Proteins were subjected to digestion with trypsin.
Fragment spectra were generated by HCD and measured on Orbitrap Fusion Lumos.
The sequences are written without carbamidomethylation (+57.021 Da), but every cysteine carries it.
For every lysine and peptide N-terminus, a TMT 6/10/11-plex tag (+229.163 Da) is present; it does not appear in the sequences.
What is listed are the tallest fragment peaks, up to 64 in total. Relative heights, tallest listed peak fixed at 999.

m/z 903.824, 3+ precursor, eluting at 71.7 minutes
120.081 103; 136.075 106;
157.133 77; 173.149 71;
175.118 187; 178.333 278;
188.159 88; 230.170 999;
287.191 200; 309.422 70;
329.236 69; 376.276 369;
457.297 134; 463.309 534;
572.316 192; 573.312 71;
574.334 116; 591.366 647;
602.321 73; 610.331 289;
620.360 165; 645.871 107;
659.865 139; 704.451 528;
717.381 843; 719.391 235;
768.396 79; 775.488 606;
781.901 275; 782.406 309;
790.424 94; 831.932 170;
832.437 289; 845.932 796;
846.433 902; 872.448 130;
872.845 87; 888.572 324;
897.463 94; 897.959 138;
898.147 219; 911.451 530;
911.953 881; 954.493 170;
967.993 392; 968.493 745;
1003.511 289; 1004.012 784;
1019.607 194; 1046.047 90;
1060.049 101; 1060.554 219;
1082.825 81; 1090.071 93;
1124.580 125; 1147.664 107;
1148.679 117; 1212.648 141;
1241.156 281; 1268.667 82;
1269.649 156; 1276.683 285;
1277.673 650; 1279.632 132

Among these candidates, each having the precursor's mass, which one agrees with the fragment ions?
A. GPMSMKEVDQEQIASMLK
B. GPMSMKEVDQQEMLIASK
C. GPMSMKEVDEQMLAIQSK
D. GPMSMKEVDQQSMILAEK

Choice C (GPMSMKEVDEQMLAIQSK). Matching the b and y ions to the spectrum gives 8 for A, 7 for B, 20 for C and 7 for D.

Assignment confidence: high
Peak assignments: y1 (376.276), y2 (463.309), y3 (591.366), y4 (704.451), y5 (775.488), y6 (888.572), y7 (1019.607), y8 (1147.664), y8^2+ (574.334), b1 (287.191), b4 (602.321), b7^2+ (610.331), b8^2+ (659.865), b9^2+ (717.381), b10^2+ (781.901), b11^2+ (845.932), b12^2+ (911.451), b13^2+ (967.993), b14^2+ (1003.511), b15^2+ (1060.049), precursor-NH3^3+ (898.147), intact tag (230.170), b10^2+ 13C (782.406), b11^2+ 13C (846.433), b12^2+ 13C (911.953), b13^2+ 13C (968.493), b15^2+ 13C (1060.554)